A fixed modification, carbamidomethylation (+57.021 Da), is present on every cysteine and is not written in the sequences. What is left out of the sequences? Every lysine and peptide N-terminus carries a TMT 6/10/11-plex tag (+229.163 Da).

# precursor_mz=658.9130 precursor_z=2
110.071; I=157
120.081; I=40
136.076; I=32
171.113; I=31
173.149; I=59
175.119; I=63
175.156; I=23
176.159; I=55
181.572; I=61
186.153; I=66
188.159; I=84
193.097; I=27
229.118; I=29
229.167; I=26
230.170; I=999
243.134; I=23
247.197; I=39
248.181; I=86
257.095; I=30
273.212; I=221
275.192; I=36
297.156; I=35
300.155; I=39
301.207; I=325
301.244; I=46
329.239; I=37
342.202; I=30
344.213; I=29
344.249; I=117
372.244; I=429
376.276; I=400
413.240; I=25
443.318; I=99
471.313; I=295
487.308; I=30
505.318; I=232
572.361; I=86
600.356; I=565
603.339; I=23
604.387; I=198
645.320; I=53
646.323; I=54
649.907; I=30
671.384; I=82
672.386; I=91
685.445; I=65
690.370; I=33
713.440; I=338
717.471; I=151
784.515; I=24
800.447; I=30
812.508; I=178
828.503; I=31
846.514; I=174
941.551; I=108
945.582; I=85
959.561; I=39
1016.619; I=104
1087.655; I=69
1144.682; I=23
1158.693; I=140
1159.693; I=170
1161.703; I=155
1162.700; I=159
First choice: AAVELVEK
Confidence: 99%
Formula: C54[13C]8H107N11[15N]2O17 | Explained intensity: 72% | Protein match: Monofunctional C1-tetrahydrofolate synthase, mitochondrial (Mthfd1l, Q3V3R1) | Location: 205-212 | Taxon: Mus musculus | Neutral mass: 1315.811 Da | Order not fixed by the main ion series: none
Annotation: 230.17 = whole tag, 600.36 = b4, 372.24 = b2, 376.28 = y1, 713.44 = b5, 301.21 = b1, 471.31 = b3, 505.32 = y2, 273.21 = a1, 604.39 = y3, 812.51 = b6, 846.51 = y5, 717.47 = y4, 344.25 = a2, 941.55 = b7, 1016.62 = y7, 443.32 = a3, 572.36 = a4, 945.58 = y6, 685.45 = a5, 300.16 = int(AVE), 828.50 = y5-H2O, 171.11 = int(AV), 342.20 = int(VEL), 649.91 = parent-H2O²⁺, 487.31 = y2-H2O, 229.12 = int(VE), 413.24 = int(AVEL), 784.52 = a6, 243.13 = int(EL)

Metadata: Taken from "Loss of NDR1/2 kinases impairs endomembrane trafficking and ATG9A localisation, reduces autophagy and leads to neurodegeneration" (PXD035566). The biological material was derived from Mus musculus. Recorded for this sample: strain: C57BL/6J background; material: hippocampus; time: postnatal day 20; extract: total proteome (phospho-enrichment flow-through), high-pH reversed-phase fraction; tmt mix: 5 control and 5 Ndr1/2 double knockout hippocampi; fraction: high-pH fraction 4. Proteolysis: trypsin. Instrument and fragmentation method: Orbitrap Eclipse, HCD.